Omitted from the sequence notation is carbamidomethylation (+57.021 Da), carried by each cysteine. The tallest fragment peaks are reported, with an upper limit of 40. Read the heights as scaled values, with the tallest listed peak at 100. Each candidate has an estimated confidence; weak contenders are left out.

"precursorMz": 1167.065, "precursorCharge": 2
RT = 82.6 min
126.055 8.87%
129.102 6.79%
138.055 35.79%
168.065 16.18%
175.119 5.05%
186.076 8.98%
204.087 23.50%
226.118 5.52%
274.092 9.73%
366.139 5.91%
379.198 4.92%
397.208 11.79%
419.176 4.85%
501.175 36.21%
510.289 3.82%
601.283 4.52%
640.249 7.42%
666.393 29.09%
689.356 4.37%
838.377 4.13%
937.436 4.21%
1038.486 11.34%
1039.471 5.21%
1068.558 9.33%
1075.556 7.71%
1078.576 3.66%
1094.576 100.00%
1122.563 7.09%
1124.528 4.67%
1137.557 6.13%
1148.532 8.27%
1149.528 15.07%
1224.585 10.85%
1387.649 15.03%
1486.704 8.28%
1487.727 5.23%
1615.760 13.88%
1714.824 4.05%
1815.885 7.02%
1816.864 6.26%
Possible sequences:
* STTEVTVEVYSVTVDCTVTSR, 0.99
Mods: only the fixed ones
Elemental formula: C97H161N25O39S
Monoisotopic mass: 2332.1104 Da
Matched intensity: 20%
Backbone bonds with an ion: 12 of 20
Order not fixed by the main ion series: S1-E4, D15-S20
Interpreted peaks:
- y1, 175.119
- b4, 419.176
- b6-18, 601.283
- y7, 838.377
- y8, 937.436
- y9, 1038.486
- y10, 1137.557
- y11, 1224.585
- y12, 1387.649
- y13, 1486.704
- y14, 1615.760
- y15, 1714.824
- y16, 1815.885

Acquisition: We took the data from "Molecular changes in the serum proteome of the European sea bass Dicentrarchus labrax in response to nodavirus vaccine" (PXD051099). The sample was obtained from Dicentrarchus labrax. Proteins were cut into peptides with trypsin. Recorded on Orbitrap Exploris 480.